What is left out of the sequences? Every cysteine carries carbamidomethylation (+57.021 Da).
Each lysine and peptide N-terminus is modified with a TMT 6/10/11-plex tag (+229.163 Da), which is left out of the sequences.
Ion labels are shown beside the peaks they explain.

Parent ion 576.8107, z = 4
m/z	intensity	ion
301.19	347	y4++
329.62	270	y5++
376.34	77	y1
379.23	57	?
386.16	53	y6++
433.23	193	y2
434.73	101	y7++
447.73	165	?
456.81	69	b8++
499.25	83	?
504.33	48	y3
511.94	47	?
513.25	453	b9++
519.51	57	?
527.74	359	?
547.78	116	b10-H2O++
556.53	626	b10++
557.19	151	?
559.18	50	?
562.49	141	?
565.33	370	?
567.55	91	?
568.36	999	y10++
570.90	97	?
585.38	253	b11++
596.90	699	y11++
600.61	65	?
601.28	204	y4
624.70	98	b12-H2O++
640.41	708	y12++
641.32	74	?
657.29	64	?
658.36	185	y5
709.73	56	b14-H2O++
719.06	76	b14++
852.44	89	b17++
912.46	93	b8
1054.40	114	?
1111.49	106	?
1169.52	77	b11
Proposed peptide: TGPP[+15.9949]GP[+15.9949]SGISGPP[+15.9949]GPP[+15.9949]GPAGK (0.30); or TGP[+15.9949]P[+15.9949]GPSGISGPP[+15.9949]GPP[+15.9949]GPAGK (0.30)
Observed mass: 2303.214 Da

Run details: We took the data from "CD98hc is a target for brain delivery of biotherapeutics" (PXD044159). organism=Homo sapiens. The digestion used trypsin. How were the spectra acquired? On Orbitrap Fusion, using CID. The fragment scans are low resolution (about ±0.5 m/z).